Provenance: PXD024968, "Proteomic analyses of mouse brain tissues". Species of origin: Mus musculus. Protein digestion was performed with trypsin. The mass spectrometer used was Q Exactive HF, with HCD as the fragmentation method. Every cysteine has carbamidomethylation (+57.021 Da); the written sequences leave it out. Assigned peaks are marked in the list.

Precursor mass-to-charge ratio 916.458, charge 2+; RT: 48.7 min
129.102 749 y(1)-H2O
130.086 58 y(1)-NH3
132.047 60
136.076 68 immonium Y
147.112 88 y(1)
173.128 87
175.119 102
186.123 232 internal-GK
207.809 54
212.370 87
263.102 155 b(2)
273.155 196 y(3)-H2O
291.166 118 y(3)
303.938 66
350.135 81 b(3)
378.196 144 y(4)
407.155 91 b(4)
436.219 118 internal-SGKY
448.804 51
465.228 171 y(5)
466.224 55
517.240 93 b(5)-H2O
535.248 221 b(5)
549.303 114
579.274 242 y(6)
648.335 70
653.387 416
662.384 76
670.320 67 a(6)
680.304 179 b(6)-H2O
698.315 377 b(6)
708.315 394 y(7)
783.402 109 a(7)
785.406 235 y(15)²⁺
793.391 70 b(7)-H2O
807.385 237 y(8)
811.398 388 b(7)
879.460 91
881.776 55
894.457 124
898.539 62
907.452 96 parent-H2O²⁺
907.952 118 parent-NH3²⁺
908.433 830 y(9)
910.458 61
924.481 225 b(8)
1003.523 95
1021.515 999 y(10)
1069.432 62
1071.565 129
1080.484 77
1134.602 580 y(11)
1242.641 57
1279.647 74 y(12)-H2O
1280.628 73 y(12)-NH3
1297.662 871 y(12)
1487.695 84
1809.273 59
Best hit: FDSGKYILTVENSSGSK (prob. 99%)
Mods: none
Elemental formula: C80H126N20O29
Matched intensity: 80%
Bond coverage: 14 of 16
Protein match: Titin (Ttn, A2ASS6)
Position in protein: 23713-23729
Organism: Mus musculus
Neutral mass: 1830.901 Da